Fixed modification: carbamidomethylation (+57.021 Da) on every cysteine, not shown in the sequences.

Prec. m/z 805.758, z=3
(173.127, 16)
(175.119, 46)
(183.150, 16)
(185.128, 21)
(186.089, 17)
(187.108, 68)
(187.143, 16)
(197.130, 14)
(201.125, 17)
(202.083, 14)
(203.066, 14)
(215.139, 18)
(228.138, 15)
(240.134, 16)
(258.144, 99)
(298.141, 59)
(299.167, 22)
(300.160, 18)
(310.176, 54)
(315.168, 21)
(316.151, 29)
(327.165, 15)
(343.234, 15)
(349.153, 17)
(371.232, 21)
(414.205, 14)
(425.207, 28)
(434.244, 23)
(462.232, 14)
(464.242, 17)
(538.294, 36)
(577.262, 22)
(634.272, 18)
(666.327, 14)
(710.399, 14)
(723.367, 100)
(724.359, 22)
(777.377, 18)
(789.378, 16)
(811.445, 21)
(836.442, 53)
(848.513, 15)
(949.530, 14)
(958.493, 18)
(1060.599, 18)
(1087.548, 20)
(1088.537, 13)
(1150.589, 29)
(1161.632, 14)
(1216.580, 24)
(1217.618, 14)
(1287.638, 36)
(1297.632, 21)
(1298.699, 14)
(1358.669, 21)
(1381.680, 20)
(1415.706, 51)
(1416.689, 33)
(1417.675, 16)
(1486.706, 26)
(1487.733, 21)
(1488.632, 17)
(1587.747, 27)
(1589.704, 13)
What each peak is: y1 (175.119), b2 (187.108), b3-H2O (240.134), b3 (258.144), a4 (343.234), b4 (371.232), y5 (710.399), y6 (811.445), y8 (1087.548), y9 (1216.580), y10 (1287.638), y11 (1358.669), y12 (1415.706)
Peptide matches:
1. SVAILTSGVTAGAAEEFTYIMKR (0.99)
Intensity explained: 28%
Bonds covered: 11 of 22
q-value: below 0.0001
Source protein: Retinol-binding protein 3 (Rbp3, P49194)
Residues whose order the peaks leave open: S1-V2, L5-A11, E16-F17, Y19-K22

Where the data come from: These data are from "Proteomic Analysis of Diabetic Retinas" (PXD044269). Source organism: Mus musculus. Conditions of this sample: strain: C57BL/6J; material: retina; extract: global proteome (no glycan enrichment). Digestion was done with trypsin. Mass spectrometer: LTQ Orbitrap Velos. Fragmentation method: HCD.